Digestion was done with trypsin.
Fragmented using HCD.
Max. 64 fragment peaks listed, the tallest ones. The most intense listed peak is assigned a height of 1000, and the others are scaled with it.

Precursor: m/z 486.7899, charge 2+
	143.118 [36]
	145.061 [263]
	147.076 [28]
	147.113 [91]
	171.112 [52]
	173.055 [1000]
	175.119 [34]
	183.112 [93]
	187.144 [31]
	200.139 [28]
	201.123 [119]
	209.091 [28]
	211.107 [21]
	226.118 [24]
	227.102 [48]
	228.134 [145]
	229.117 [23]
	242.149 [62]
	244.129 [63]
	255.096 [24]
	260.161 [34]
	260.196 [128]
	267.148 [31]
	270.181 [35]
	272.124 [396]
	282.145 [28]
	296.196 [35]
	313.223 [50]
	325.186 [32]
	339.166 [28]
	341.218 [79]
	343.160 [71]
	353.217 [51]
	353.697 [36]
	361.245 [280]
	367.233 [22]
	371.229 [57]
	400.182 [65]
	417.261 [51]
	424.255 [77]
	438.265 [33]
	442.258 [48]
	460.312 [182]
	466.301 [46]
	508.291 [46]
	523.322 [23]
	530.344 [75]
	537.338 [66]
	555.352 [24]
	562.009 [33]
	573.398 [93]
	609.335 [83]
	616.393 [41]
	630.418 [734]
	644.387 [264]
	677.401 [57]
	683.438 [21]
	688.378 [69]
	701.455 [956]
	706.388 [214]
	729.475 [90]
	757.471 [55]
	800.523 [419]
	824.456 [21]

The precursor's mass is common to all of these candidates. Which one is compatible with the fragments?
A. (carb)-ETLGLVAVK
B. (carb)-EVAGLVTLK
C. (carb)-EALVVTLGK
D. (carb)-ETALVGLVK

B
Matches among the b and y ions: 3 for A, 12 for B, 5 for C and 3 for D.

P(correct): 0.99
Fragment matches: b1+ = 173.055 | y7+ = 701.455 | y6+ = 630.418 | y8+ = 800.523 | b2+ = 272.124 | y3+ = 361.245 | a1+ = 145.061 | y4+ = 460.312 | internal-VAG = 228.134 | y2+ = 260.196 | internal-VT = 201.123 | y5+ = 573.398 | internal-VT-H2O = 183.112 | y1+ = 147.113 | internal-VAGL = 341.218 | b3+ = 343.160 | b4+ = 400.182 | a2+ = 244.129 | internal-AGL = 242.149 | internal-GLVT = 371.229 | internal-VA = 171.112 | internal-VA-CO = 143.118 | internal-GLV = 270.181 | y7-H2O+ = 683.438